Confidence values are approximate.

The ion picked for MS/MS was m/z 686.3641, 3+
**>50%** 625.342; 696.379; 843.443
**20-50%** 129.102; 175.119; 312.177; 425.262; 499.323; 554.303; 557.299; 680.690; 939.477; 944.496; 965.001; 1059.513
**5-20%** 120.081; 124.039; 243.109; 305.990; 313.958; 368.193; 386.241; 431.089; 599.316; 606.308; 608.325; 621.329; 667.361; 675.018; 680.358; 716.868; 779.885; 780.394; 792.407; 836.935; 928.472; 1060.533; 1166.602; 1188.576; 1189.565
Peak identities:
175.119	y1
312.177	y2
425.262	y3
554.303	y4
625.342	y5
696.379	y6
843.443	y7
944.496	y8
1059.513	y9
1188.576	y10
779.885	y13++
965.001	y17++
386.241	b4
499.323	b5
557.299	b10++
716.868	b13++
599.316	b11-NH3++
680.358	parent-H2O+++
680.690	parent-NH3+++
243.109	int. NQ
120.081	immonium F
Potential peptides:
1. KGSILKNQEDTFAAELHR [99%]
Modified residues: none
Mass error: +0.2 ppm
Species: Homo sapiens

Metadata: The sample analysed here came from Homo sapiens. Protein cleavage by trypsin. MS2 fragmentation method: HCD.